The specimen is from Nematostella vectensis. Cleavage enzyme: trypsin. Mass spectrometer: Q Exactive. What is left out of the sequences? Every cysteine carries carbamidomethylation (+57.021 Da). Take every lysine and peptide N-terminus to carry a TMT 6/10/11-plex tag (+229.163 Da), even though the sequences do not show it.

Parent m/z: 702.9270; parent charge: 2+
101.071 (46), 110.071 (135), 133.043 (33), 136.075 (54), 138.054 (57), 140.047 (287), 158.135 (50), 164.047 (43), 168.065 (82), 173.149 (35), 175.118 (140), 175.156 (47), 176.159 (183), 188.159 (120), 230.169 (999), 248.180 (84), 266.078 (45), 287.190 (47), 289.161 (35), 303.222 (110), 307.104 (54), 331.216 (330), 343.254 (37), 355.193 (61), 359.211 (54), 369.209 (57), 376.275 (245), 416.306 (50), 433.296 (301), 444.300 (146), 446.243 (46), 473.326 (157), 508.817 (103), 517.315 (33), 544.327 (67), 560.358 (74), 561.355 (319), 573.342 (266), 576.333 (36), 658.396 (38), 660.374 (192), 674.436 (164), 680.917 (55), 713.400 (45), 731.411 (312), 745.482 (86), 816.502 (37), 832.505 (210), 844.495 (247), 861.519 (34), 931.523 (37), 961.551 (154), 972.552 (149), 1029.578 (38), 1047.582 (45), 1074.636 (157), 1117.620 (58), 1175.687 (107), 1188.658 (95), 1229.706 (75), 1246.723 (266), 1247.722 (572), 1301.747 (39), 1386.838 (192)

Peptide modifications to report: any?
The answer is no.

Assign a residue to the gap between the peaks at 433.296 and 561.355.
The residue mass of glutamine (Q) is 128.059, which matches the gap of 128.059.

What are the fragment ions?
376.275 (y1) | 433.296 (y2) | 561.355 (y3) | 674.436 (y4) | 745.482 (y5) | 832.505 (y6) | 961.551 (y7) | 1074.636 (y8) | 331.216 (b1) | 444.300 (b2) | 573.342 (b3) | 660.374 (b4) | 731.411 (b5) | 844.495 (b6) | 972.552 (b7) | 1029.578 (b8) | 544.327 (y3-NH3) | 713.400 (b5-H2O) | 303.222 (a1) | 416.306 (a2) | 816.502 (a6) | 101.071 (Q immonium) | 230.169 (cleaved tag)

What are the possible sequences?
TLESAIQGK
ID confidence: 0.99

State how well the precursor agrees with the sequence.
The m/z should be 702.9268 in theory, so the error is +0.3 ppm.

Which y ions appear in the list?
y1, y2, y3, y4, y5, y6, y7 and y8.